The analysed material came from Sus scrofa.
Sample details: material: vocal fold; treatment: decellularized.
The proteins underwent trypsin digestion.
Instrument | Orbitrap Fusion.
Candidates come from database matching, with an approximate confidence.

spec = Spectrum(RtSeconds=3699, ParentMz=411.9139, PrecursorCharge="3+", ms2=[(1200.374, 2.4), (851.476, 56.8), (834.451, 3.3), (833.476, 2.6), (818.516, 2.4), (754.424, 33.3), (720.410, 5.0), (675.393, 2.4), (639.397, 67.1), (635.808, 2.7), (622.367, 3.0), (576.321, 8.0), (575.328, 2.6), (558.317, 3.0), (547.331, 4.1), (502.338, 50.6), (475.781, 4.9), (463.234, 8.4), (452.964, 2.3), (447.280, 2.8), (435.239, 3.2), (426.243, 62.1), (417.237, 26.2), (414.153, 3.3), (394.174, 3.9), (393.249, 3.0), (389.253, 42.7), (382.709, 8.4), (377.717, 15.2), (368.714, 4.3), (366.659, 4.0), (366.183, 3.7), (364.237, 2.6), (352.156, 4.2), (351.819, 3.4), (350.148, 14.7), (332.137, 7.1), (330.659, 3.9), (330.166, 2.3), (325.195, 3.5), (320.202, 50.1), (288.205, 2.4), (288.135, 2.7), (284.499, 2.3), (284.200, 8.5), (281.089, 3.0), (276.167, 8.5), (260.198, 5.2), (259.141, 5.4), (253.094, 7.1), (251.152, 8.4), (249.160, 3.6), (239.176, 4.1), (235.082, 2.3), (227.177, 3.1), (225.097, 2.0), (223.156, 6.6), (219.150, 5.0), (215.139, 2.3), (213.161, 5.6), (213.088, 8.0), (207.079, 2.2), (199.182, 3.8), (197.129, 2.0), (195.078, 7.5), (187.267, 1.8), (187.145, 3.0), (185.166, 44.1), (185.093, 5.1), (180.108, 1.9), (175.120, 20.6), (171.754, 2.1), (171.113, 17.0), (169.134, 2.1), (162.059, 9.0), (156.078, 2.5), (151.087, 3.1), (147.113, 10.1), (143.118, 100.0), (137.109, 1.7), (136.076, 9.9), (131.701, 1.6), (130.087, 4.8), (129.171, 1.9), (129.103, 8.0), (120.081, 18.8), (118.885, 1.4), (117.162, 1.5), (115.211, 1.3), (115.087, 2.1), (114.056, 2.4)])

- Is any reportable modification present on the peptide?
  No, none to report.

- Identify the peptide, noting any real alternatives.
  - GLLVPDHLITR, probability 0.99

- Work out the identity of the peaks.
  143.118 a2; 169.134 int(VP-CO); 171.113 b2; 175.120 y1; 185.093 int(PD-CO); 185.166 int(LV-CO); 187.145 int(IT-CO); 197.129 int(VP); 199.182 int(LL-CO); 213.088 int(PD); 213.161 int(LV); 215.139 int(IT); 223.156 int(HL-CO); 227.177 int(LL); 251.152 int(HL); 253.094 int(DH); 259.141 y2-NH3; 276.167 y2; 284.200 b3; 320.202 y5^2; 350.148 int(PDH); 364.237 int(HLI); 368.714 y6-H2O^2; 377.717 y6^2; 389.253 y3; 417.237 y7-H2O^2; 426.243 y7^2; 463.234 int(PDHL); 475.781 y8^2; 502.338 y4; 576.321 int(PDHLI); 622.367 y5-NH3; 639.397 y5; 754.424 y6; 833.476 y7-H2O; 834.451 y7-NH3; 851.476 y7

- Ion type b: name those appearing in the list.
  b2 and b3.

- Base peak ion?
  Peak m/z 143.118 -> a2: the first 2 residues (GL), charge 1+, minus CO.